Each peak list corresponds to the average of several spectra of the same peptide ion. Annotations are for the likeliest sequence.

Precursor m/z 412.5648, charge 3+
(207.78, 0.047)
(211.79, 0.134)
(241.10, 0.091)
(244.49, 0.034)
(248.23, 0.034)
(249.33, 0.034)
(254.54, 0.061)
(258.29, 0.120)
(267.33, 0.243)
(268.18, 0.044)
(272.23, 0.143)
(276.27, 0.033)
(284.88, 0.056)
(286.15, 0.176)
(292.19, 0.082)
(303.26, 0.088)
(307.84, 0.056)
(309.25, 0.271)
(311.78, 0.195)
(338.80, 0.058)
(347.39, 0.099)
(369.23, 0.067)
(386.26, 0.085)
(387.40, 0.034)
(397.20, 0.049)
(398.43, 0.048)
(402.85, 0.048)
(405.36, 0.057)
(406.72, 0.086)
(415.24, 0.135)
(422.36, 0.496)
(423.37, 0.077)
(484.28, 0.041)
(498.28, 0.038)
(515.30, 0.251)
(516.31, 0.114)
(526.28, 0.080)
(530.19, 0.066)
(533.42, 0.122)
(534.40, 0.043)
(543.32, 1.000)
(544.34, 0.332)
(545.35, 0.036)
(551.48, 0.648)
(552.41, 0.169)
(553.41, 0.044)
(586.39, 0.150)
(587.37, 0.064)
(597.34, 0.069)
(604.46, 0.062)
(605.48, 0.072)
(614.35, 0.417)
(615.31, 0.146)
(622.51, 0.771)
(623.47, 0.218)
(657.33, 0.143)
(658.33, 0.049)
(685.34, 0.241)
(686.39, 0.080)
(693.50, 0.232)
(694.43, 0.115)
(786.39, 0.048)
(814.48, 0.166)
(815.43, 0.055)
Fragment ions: y(2) +KR = 303.26, y(3) +L[Label:13C(6)] = 422.36, y(3)(2+) = 211.79, y(4) +E = 551.48, y(4)(2+) = 276.27, y(5) +A = 622.51, y(5)(2+) = 311.78, y(6) +A = 693.50, y(6)(2+) = 347.39, b(2) +RE = 286.15, b(4) +QE = 543.32, b(4)(2+) = 272.23, b(5) +A = 614.35, b(5)(2+) = 307.84, b(6) +A = 685.34, b(7) +E = 814.48, y(3)-NH3 = 405.36, y(4)-H2O = 533.42, y(5)-H2O = 604.46, y(5)-NH3 = 605.48, b(3)-NH3 = 397.20, b(4)-NH3 = 526.28, b(5)-NH3 = 597.34, a(2) = 258.29, a(3) = 386.26, a(4) = 515.30, precursor-H2O(3+) = 406.72, y(3) M+1 = 423.37, b(4) M+1 = 544.34, y(4) M+1 = 552.41, b(5) M+1 = 615.31, y(5) M+1 = 623.47, b(6) M+1 = 686.39, y(6) M+1 = 694.43, b(7) M+1 = 815.43
Putative peptide: REQEAAEL[Label:13C(6)]KR [high]
Modified residues: a heavy SILAC label on L8
Chemical formula: C44[13C]6H88N18O18
Matched intensity: 76%
Residues the ladder does not order: R1-E2, Q3-E4, K9-R10

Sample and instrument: Sample species: Escherichia coli. These are HCD spectra. Fragment tolerance: 0.5 m/z.